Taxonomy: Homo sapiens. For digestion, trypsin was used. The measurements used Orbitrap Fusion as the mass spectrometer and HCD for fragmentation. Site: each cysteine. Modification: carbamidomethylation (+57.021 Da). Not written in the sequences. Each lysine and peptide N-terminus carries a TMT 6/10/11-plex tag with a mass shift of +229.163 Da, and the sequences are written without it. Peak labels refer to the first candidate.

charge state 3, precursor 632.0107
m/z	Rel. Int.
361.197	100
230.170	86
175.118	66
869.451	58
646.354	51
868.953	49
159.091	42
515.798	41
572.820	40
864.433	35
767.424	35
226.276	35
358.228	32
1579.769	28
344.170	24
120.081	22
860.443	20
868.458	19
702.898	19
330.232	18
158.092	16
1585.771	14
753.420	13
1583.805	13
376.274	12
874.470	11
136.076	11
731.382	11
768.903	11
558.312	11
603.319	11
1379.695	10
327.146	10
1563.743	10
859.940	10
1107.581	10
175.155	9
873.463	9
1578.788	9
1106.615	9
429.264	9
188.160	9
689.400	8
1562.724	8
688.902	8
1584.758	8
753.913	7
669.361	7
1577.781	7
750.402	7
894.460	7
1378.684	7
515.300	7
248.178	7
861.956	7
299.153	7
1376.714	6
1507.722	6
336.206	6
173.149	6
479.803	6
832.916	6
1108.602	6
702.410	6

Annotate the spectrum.
y(1) +R (175.118), y(2) +W (361.197), y(4) +LE (603.319), y(6) +NF (864.433), y(10) 2+ (768.903), b(1) +Q (358.228), b(2) +A (429.264), b(3) +E (558.312), b(5) 2+ +KD (515.798), b(6) 2+ +N (572.820), b(7) 2+ +F (646.354), b(8) 2+ +L (702.898), b(9) 2+ +E (767.424), y(1)-NH3 (158.092), y(2)-NH3 (344.170), a(1) (330.232), imm. F (120.081), imm. W (159.091), tag ion (230.170)

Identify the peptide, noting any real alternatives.
#1 QAEKDNFLEWR - 0.99

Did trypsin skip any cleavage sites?
It contains 1, located after K4.

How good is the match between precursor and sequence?
Calculated m/z 632.0123 implies an error of -2.5 ppm.

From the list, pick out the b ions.
b1, b2, b3, b5, b6, b7, b8 and b9.

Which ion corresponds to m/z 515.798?
m/z 515.798 is labelled b(5) 2+, which refers to the first 5 residues (QAEKD), charge 2+.